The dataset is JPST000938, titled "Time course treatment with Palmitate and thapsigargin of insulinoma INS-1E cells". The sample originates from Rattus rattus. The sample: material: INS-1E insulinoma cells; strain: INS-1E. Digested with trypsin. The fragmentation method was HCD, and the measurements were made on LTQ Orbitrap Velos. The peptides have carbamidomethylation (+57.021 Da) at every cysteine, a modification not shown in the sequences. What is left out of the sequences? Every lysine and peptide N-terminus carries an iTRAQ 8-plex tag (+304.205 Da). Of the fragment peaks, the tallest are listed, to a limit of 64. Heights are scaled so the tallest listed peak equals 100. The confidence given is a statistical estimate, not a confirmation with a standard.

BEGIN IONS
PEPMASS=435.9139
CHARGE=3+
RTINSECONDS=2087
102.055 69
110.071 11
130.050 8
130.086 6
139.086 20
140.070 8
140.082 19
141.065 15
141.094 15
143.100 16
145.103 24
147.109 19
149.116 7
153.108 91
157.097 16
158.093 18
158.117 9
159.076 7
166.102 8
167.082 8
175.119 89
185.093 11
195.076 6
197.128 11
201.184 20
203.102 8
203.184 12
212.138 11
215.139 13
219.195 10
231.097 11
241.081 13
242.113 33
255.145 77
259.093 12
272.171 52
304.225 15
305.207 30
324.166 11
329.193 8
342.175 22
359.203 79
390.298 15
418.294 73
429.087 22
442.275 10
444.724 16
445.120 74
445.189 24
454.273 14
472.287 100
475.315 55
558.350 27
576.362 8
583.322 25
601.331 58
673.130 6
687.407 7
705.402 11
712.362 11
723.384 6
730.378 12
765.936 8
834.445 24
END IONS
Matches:
1. LGTEEISPR	confident
Elemental formula: C49[13C]7H96N15[15N]O19; Mass error: -3.4 ppm; Residues whose order the peaks leave open: none
Fragment annotation: y1 at 175.119, y2 at 272.171, y3 at 359.203, y4 at 472.287, y5 at 601.331, y6 at 730.378, y8++ at 444.724, b1 at 418.294, b2 at 475.315, b3 at 576.362, b4 at 705.402, b5 at 834.445, y1-NH3 at 158.093, y2-NH3 at 255.145, y3-NH3 at 342.175, y4-H2O at 454.273, y5-H2O at 583.322, y6-H2O at 712.362, b3-H2O at 558.350, b4-H2O at 687.407, a1 at 390.298, int(GT-H2O) at 141.065, int(SP-CO) at 157.097, int(GT) at 159.076, int(SP-H2O) at 167.082, int(SP) at 185.093, int(TE-CO) at 203.102, int(TE) at 231.097, int(EE-H2O) at 241.081, int(EE) at 259.093, immonium E at 102.055, whole tag at 305.207